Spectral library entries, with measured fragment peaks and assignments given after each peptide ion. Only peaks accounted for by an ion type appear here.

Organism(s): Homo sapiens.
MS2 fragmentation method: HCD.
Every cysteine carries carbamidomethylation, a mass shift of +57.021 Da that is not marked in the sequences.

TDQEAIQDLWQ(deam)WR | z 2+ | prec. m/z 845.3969
    175.119   30 <y1>
    199.072   7 <b2-H2O>
    217.081   10 <b2>
    244.094   10 <int(DQ)>
    258.109   11 <int(QE)>
    311.138   9 <int(QEA-H2O)>
    329.147   11 <int(QEA)>
    345.142   12 <b3>
    361.197   38 <y2>
    490.240   15 <y3>
    527.208   10 <b5-H2O>
    545.220   10 <b5>
    676.325   15 <y4>
    789.409   38 <y5>
    904.440   33 <y6>
    1015.468   11 <y7-NH3>
    1032.497   100 <y7>
    1145.573   63 <y8>
    1216.618   64 <y9>
    1345.636   15 <y10>
How sure: near certain

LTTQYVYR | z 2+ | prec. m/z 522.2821
    136.076   5 <immonium Y>
    158.093   7 <y1-NH3>
    175.119   47 <y1>
    187.144   37 <a2>
    197.128   30 <b2-H2O>
    215.139   11 <b2>
    230.114   9 <int(TQ)>
    338.181   28 <y2>
    406.207   13 <y6-H2O(2+)>
    437.251   40 <y3>
    600.313   100 <y4>
    728.372   35 <y5>
    829.420   98 <y6>
    930.468   34 <y7>
How sure: near certain

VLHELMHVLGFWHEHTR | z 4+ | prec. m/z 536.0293
    110.073   100 <immonium H>
    120.082   12 <immonium F>
    159.093   29 <immonium W>
    175.120   12 <y1>
    185.167   42 <a2>
    213.162   9 <b2>
    239.116   8 <int(HT)>
    249.100   5 <int(HE-H2O)>
    251.153   13 <int(LH)>
    267.111   20 <int(HE)>
    276.169   9 <y2>
    340.170   22 <y5(2+)>
    350.220   10 <b3>
    362.185   7 <int(LHE-H2O)>
    368.180   4 <int(MHV)>
    380.195   17 <int(LHE)>
    382.195   4 <int(LMH)>
    413.228   37 <y3>
    430.730   26 <b7(2+)>
    433.212   15 <y6(2+)>
    473.578   12 <y11(3+)>
    479.264   10 <b4>
    482.993   29 <y15(4+)>
    483.244   36 <y15(4+) iso1>
    506.749   8 <y7(2+)>
    511.238   20 <int(HELM)>
    542.274   47 <y4>
    582.796   3 <y9-H2O(2+)>
    583.293   4 <y9-NH3(2+)>
    591.799   55 <y9(2+)>
    597.967   4 <y14(3+)>
    598.305   8 <y14(3+) iso1>
    641.334   21 <y10(2+)>
    643.653   30 <y15(3+)>
    643.990   42 <y15(3+) iso1>
    679.332   44 <y5>
    709.863   9 <y11(2+)>
    710.365   10 <y11(2+) iso1>
    723.396   16 <b6>
    860.454   8 <b7>
    865.409   19 <y6>
    896.451   5 <y14(2+)>
    896.947   9 <y14(2+) iso1>
    1012.487   8 <y7>
    1069.508   27 <y8>
    1182.597   18 <y9>
How sure: near certain

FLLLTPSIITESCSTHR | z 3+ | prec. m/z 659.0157
    120.081   49 <immonium F>
    157.097   5 <int(PS-CO)>
    167.082   7 <int(PS-H2O)>
    171.113   4 <int(TP-CO)>
    173.129   6 <int(SI-CO)>
    175.119   14 <y1>
    185.092   15 <int(PS)>
    187.144   6 <int(LT-CO)>
    199.108   6 <int(TP)>
    199.181   23 <int(LL-CO)>
    201.124   5 <int(SI)>
    215.139   8 <int(LT)>
    227.176   22 <int(LL)>
    233.165   100 <a2>
    261.160   59 <b2>
    268.129   8 <int(TPS-H2O)>
    280.165   19 <int(PSI-H2O)>
    286.140   6 <int(TPS)>
    298.176   23 <int(PSI)>
    310.212   5 <int(LLT-H2O)>
    312.178   4 <y2>
    328.223   7 <int(LLT)>
    374.244   10 <b3>
    399.223   6 <int(LTPS)>
    411.260   9 <int(PSII)>
    500.258   5 <y4>
    512.308   4 <int(PSIIT)>
    602.293   4 <y10(2+)>
    685.333   3 <y12-H2O(2+)>
    694.335   18 <y12(2+)>
    744.862   5 <y13(2+)>
    745.362   6 <y13(2+) iso1>
    747.321   26 <y6>
    876.363   21 <y7>
    977.411   69 <y8>
    1072.482   4 <y9-H2O>
    1090.495   40 <y9>
    1203.580   8 <y10>
    1290.611   12 <y11>
    1387.663   24 <y12>
How sure: near certain